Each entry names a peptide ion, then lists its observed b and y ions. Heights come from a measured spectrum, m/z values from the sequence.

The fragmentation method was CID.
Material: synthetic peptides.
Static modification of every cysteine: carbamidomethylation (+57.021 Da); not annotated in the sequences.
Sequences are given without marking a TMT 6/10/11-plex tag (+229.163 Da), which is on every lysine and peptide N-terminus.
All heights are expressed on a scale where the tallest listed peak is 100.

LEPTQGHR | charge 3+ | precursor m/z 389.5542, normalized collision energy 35
156.5926 (Intensität 3) "y2(2+)"
175.1190 (Intensität 27) "y1"
185.1033 (Intensität 3) "y3(2+)"
249.1326 (Intensität 14) "y4(2+)"
299.6564 (Intensität 2) "y5(2+)"
312.1779 (Intensität 16) "y2"
343.2543 (Intensität 10) "b1"
348.1828 (Intensität 42) "y6(2+)"
369.1993 (Intensität 95) "y3"
472.2969 (Intensität 100) "b2"
496.7718 (Intensität 11) "b7(2+)"
497.2579 (Intensität 81) "y4"
569.3496 (Intensität 7) "b3"
598.3056 (Intensität 8) "y5"
670.3973 (Intensität 14) "b4"
798.4559 (Intensität 2) "b5"

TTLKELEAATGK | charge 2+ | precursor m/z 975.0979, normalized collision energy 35
331.2179 (Intensität 5) "b1"
376.2757 (Intensität 47) "y1"
403.2345 (Intensität 3) "y6(2+)"
432.2656 (Intensität 3) "b2"
433.2972 (Intensität 25) "y2"
459.7765 (Intensität 3) "y7(2+)"
524.2978 (Intensität 3) "y8(2+)"
534.3448 (Intensität 22) "y3"
545.3496 (Intensität 5) "b3"
605.3820 (Intensität 42) "y4"
672.9106 (Intensität 20) "b8(2+)"
676.4191 (Intensität 69) "y5"
702.9268 (Intensität 20) "y9(2+)"
708.4291 (Intensität 7) "b9(2+)"
758.9530 (Intensität 20) "b10(2+)"
787.4637 (Intensität 14) "b11(2+)"
805.4617 (Intensität 17) "y6"
809.9926 (Intensität 20) "y11(2+)"
902.6075 (Intensität 49) "b4"
918.5458 (Intensität 100) "y7"
1031.6501 (Intensität 39) "b5"
1047.5884 (Intensität 25) "y8"
1144.7341 (Intensität 19) "b6"
1273.7767 (Intensität 58) "b7"
1344.8138 (Intensität 20) "b8"
1404.8462 (Intensität 14) "y9"
1415.8510 (Intensität 25) "b9"
1516.8987 (Intensität 17) "b10"
1517.9303 (Intensität 15) "y10"
1573.9202 (Intensität 8) "b11"
1618.9780 (Intensität 10) "y11"

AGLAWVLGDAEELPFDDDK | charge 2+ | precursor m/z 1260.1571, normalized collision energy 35
358.2288 (Intensität 2) "b2"
376.2757 (Intensität 19) "y1"
471.3128 (Intensität 13) "b3"
491.3027 (Intensität 17) "y2"
542.3500 (Intensität 27) "b4"
606.3297 (Intensität 22) "y3"
721.3566 (Intensität 6) "y4"
728.4293 (Intensität 36) "b5"
827.4977 (Intensität 47) "b6"
868.4250 (Intensität 3) "y5"
940.5817 (Intensität 43) "b7"
965.4777 (Intensität 100) "y6"
997.6032 (Intensität 11) "b8"
1078.5618 (Intensität 26) "y7"
1112.6301 (Intensität 77) "b9"
1183.6672 (Intensität 14) "b10"
1207.6044 (Intensität 18) "y8"
1312.7098 (Intensität 18) "b11"
1336.6470 (Intensität 8) "y9"
1407.6841 (Intensität 51) "y10"
1441.7524 (Intensität 34) "b12"
1522.7111 (Intensität 9) "y11"
1554.8365 (Intensität 52) "b13"
1579.7325 (Intensität 33) "y12"
1651.8893 (Intensität 1) "b14"
1692.8165 (Intensität 22) "y13"
1791.8850 (Intensität 12) "y14"
1798.9578 (Intensität 1) "b15"
1913.9846 (Intensität 13) "b16"
1977.9644 (Intensität 7) "y15"

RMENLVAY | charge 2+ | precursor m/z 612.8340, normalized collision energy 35
182.0812 (Intensität 4) "y1"
253.1183 (Intensität 9) "y2"
380.7023 (Intensität 14) "b4(2+)"
386.2713 (Intensität 2) "b1"
437.2443 (Intensität 52) "b5(2+)"
465.2708 (Intensität 2) "y4"
486.7785 (Intensität 89) "b6(2+)"
517.3118 (Intensität 1) "b2"
522.2971 (Intensität 100) "b7(2+)"
646.3544 (Intensität 5) "b3"
760.3973 (Intensität 3) "b4"
873.4814 (Intensität 15) "b5"
972.5498 (Intensität 24) "b6"
1043.5869 (Intensität 8) "b7"

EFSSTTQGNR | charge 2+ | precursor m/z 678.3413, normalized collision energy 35
289.1619 (Intensität 3) "y2"
346.1833 (Intensität 7) "y3"
359.2128 (Intensität 70) "b1"
382.1883 (Intensität 2) "y7(2+)"
474.2419 (Intensität 9) "y4"
506.2812 (Intensität 42) "b2"
575.2896 (Intensität 23) "y5"
593.3132 (Intensität 37) "b3"
680.3453 (Intensität 6) "b4"
763.3693 (Intensität 52) "y7"
781.3929 (Intensität 36) "b5"
850.4013 (Intensität 71) "y8"
882.4406 (Intensität 28) "b6"
997.4697 (Intensität 100) "y9"
1010.4992 (Intensität 32) "b7"
1067.5206 (Intensität 16) "b8"
1181.5636 (Intensität 36) "b9"

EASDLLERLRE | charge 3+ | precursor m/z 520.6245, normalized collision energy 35
287.1770 (Intensität 6) "y4(2+)"
359.2128 (Intensität 2) "b1"
417.2456 (Intensität 2) "y3"
430.2499 (Intensität 2) "b2"
464.7823 (Intensität 100) "y7(2+)"
572.3140 (Intensität 3) "b8(2+)"
573.3467 (Intensität 1) "y4"
601.3304 (Intensität 4) "y10(2+)"
628.8560 (Intensität 2) "b9(2+)"
632.3089 (Intensität 49) "b4"
702.3893 (Intensität 10) "y5"
745.3929 (Intensität 8) "b5"
858.4770 (Intensität 1) "b6"
987.5196 (Intensität 2) "b7"

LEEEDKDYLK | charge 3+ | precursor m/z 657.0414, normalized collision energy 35
343.2543 (Intensität 5) "b1"
376.2757 (Intensität 19) "y1"
472.2969 (Intensität 10) "b2"
489.3598 (Intensität 6) "y2"
562.8576 (Intensität 100) "y5(2+)"
601.3395 (Intensität 14) "b3"
620.3711 (Intensität 12) "y6(2+)"
652.4232 (Intensität 5) "y3"
659.3505 (Intensität 4) "b7(2+)"
684.8924 (Intensität 11) "y7(2+)"
730.3821 (Intensität 8) "b4"
740.8822 (Intensität 10) "b8(2+)"
749.4137 (Intensität 14) "y8(2+)"
767.4501 (Intensität 5) "y4"
797.4243 (Intensität 10) "b9(2+)"
813.9350 (Intensität 13) "y9(2+)"
845.4090 (Intensität 47) "b5"
1317.6938 (Intensität 1) "b7"

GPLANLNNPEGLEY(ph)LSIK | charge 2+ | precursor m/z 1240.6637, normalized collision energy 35
376.2757 (Intensität 21) "y1"
384.2444 (Intensität 2) "b2"
489.3598 (Intensität 11) "y2"
497.3285 (Intensität 10) "b3"
568.3656 (Intensität 21) "b4"
576.3918 (Intensität 21) "y3"
680.8517 (Intensität 1) "y9(2+)"
682.4086 (Intensität 29) "b5"
689.4759 (Intensität 8) "y4"
786.3996 (Intensität 3) "y11(2+)"
795.4926 (Intensität 22) "b6"
843.4211 (Intensität 4) "y12(2+)"
899.9631 (Intensität 4) "y13(2+)"
909.5355 (Intensität 39) "b7"
932.5056 (Intensität 17) "y5"
956.9846 (Intensität 14) "y14(2+)"
992.5031 (Intensität 3) "y15(2+)"
1023.5784 (Intensität 100) "b8"
1049.0452 (Intensität 5) "y16(2+)"
1061.5481 (Intensität 7) "y6"
1097.5715 (Intensität 12) "y17(2+)"
1120.6312 (Intensität 8) "b9"
1174.6322 (Intensität 14) "y7"
1231.6537 (Intensität 19) "y8"
1249.6738 (Intensität 24) "b10"
1306.6953 (Intensität 9) "b11"
1360.6963 (Intensität 9) "y9"
1419.7793 (Intensität 14) "b12"
1457.7490 (Intensität 70) "y10"
1548.8219 (Intensität 12) "b13"
1571.7920 (Intensität 19) "y11"
1685.8348 (Intensität 14) "y12"
1791.8516 (Intensität 5) "b14"
1798.9189 (Intensität 12) "y13"
1904.9357 (Intensität 13) "b15"
1912.9619 (Intensität 9) "y14"
1983.9990 (Intensität 6) "y15"
1991.9677 (Intensität 3) "b16"

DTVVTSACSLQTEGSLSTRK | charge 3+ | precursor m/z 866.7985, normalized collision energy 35
317.2159 (Intensität 2) "y3(2+)"
345.1971 (Intensität 38) "b1"
360.7319 (Intensität 4) "y4(2+)"
376.2757 (Intensität 50) "y1"
417.2740 (Intensität 6) "y5(2+)"
446.2448 (Intensität 38) "b2"
460.7899 (Intensität 8) "y6(2+)"
489.3007 (Intensität 36) "y7(2+)"
532.3768 (Intensität 6) "y2"
545.3132 (Intensität 80) "b3"
553.8220 (Intensität 8) "y8(2+)"
604.3458 (Intensität 24) "y9(2+)"
633.4245 (Intensität 6) "y3"
644.3817 (Intensität 84) "b4"
668.3751 (Intensität 20) "y10(2+)"
720.4565 (Intensität 22) "y4"
724.9172 (Intensität 24) "y11(2+)"
745.4293 (Intensität 36) "b5"
768.4332 (Intensität 30) "y12(2+)"
832.4614 (Intensität 26) "b6"
833.5406 (Intensität 34) "y5"
848.4485 (Intensität 38) "y13(2+)"
883.9670 (Intensität 12) "y14(2+)"
903.4985 (Intensität 26) "b7"
920.5726 (Intensität 14) "y6"
927.4830 (Intensität 52) "y15(2+)"
977.5941 (Intensität 88) "y7"
1027.5411 (Intensität 100) "y17(2+)"
1063.5292 (Intensität 18) "b8"
1077.0753 (Intensität 12) "y18(2+)"
1106.6367 (Intensität 26) "y8"
1112.0598 (Intensität 8) "b19(2+)"
1127.5991 (Intensität 70) "y19(2+)"
1150.5612 (Intensität 14) "b9"
1207.6843 (Intensität 40) "y9"
1263.6453 (Intensität 12) "b10"
1335.7429 (Intensität 16) "y10"
1391.7039 (Intensität 10) "b11"
1448.8270 (Intensität 4) "y11"
1535.8590 (Intensität 6) "y12"
1621.7941 (Intensität 6) "b13"
1695.8896 (Intensität 2) "y13"

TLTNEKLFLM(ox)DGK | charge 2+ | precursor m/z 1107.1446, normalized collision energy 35
376.2757 (Intensität 9) "y1"
433.2972 (Intensität 91) "y2"
713.4306 (Intensität 9) "y8(2+)"
759.9684 (Intensität 18) "b9(2+)"
788.4351 (Intensität 9) "b5"
808.4436 (Intensität 9) "y5"
890.9996 (Intensität 45) "b11(2+)"
955.5120 (Intensität 9) "y6"
1068.5961 (Intensität 9) "y7"
1145.6930 (Intensität 18) "b6"
1258.7771 (Intensität 18) "b7"
1405.8456 (Intensität 18) "b8"
1518.9296 (Intensität 18) "b9"
1780.9919 (Intensität 100) "b11"

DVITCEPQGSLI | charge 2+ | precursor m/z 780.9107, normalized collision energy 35
245.1860 (Intensität 2) "y2"
345.1971 (Intensität 14) "b1"
389.2395 (Intensität 2) "y4"
444.2656 (Intensität 16) "b2"
517.2980 (Intensität 8) "y5"
557.3496 (Intensität 96) "b3"
614.3508 (Intensität 52) "y6"
658.3973 (Intensität 68) "b4"
743.3934 (Intensität 56) "y7"
818.4280 (Intensität 32) "b5"
903.4241 (Intensität 10) "y8"
947.4705 (Intensität 100) "b6"
1004.4717 (Intensität 92) "y9"
1044.5233 (Intensität 6) "b7"
1117.5558 (Intensität 14) "y10"
1172.5819 (Intensität 14) "b8"
1216.6241 (Intensität 6) "y11"
1229.6034 (Intensität 4) "b9"
1316.6354 (Intensität 10) "b10"

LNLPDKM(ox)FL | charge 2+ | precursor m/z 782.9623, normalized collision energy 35
343.2543 (Intensität 26) "b1"
426.2057 (Intensität 1) "y3"
457.2972 (Intensität 50) "b2"
498.2753 (Intensität 3) "y6(2+)"
554.8173 (Intensität 2) "y7(2+)"
570.3813 (Intensität 100) "b3"
611.8388 (Intensität 14) "y8(2+)"
643.8808 (Intensität 23) "b7(2+)"
667.4340 (Intensität 8) "b4"
717.4150 (Intensität 71) "b8(2+)"
783.4636 (Intensität 1) "y4"
898.4905 (Intensität 2) "y5"
995.5433 (Intensität 46) "y6"
1108.6274 (Intensität 10) "y7"
1139.7189 (Intensität 2) "b6"
1222.6703 (Intensität 17) "y8"